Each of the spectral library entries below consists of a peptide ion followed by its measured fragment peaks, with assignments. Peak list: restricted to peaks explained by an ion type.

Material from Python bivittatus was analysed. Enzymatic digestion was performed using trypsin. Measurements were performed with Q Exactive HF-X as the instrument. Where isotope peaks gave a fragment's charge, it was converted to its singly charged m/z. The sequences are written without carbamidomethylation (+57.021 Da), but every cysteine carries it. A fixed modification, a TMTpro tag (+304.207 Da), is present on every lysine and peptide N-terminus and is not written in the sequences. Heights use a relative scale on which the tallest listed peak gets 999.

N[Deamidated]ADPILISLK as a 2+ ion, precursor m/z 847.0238
183.149	72	internal-PI-CO
211.144	58	internal-PI
305.214	274	cleaved tag
326.171	25	internal-DPI
420.241	947	b1
451.320	581	y1
491.278	109	b2
564.404	208	y2
588.295	51	b3-H2O
606.305	999	b3
633.426	28	y3-H2O
651.436	515	y3
703.358	52	b4
764.520	230	y4
788.448	57	a5
816.443	251	b5
877.604	192	y5
901.532	43	a6
929.527	300	b6
1014.617	24	a7
1042.611	215	b7
1069.729	26	y7-H2O
1087.741	571	y7
1111.632	62	b8-H2O
1129.641	72	b8
1202.768	46	y8
1224.712	28	b9-H2O
1273.804	203	y9
1693.040	634	prec
ID confidence: high

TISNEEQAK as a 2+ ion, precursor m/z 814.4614
305.214	489	cleaved tag
378.267	166	a1
406.262	930	b1
451.320	999	y1
491.351	102	a2
501.335	117	b2-H2O
519.346	584	b2
522.357	715	y2
606.378	281	b3
633.387	116	y3-NH3
650.416	453	y3
720.420	285	b4
779.458	482	y4
849.462	231	b5
908.503	92	y5
978.508	200	b6
1106.565	711	b7
ID confidence: high

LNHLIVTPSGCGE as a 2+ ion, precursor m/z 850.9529
110.072	67	Imm-H
157.097	16	internal-PS-CO
171.113	20	internal-TP-CO
185.092	33	internal-PS
190.064	18	internal-GC-CO
199.108	35	internal-TP
205.082	28	y2
218.059	123	internal-GC
224.103	35	internal-PSG-H2O
242.113	45	internal-PSG
275.081	18	internal-GCG
286.140	14	internal-TPS
305.091	44	internal-SGC
305.214	21	cleaved tag
343.161	18	internal-TPSG
347.102	23	y3-H2O
362.113	14	internal-SGCG
365.113	102	y3
365.193	21	internal-NHL
390.304	18	a1
402.144	115	internal-PSGC
404.123	16	y4-H2O
418.299	79	b1
422.134	41	y4
459.166	25	internal-PSGCG
478.277	16	internal-NHLI
491.155	15	y5-H2O
509.166	52	y5
532.342	165	b2
588.209	42	y6-H2O
606.219	581	y6
641.405	135	a3
652.372	15	b3-NH3
669.400	908	b3
689.256	23	y7-H2O
707.267	186	y7
754.490	169	a4
765.457	40	b4-NH3
782.484	999	b4
867.574	89	a5
878.542	29	b5-NH3
895.568	674	b5
966.642	60	a6
994.637	360	b6
1067.690	15	a7
1077.675	281	b7-H2O
1095.685	103	b7
ID confidence: high

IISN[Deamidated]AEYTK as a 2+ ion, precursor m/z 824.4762
136.076	38	Imm-Y
305.214	272	cleaved tag
390.304	220	a1
418.299	485	b1
451.320	337	y1
531.383	167	b2
552.368	155	y2
618.414	57	b3
715.431	157	y3
733.442	237	b4
804.479	73	b5
844.475	67	y4
915.512	174	y5
933.522	167	b6
1030.537	38	y6
1096.585	84	b7
1117.569	135	y7
1197.642	36	b8
1230.655	133	y8
1647.955	999	prec
ID confidence: high

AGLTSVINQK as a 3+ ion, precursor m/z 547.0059
228.134	59	internal-IN
243.109	44	internal-NQ
305.214	274	cleaved tag
376.252	110	b1
433.273	603	b2
451.320	744	y1
518.363	95	a3
561.368	92	y2-H2O
562.352	219	y2-NH3
579.379	214	y2
629.394	302	b4-H2O
647.405	287	b4
676.395	176	y3-NH3
693.422	412	y3
706.442	66	a5
716.426	999	b5-H2O
734.437	648	b5
789.479	111	y4-NH3
805.510	89	a6
806.507	129	y4
815.495	288	b6-H2O
833.505	291	b6
946.590	46	b7
ID confidence: high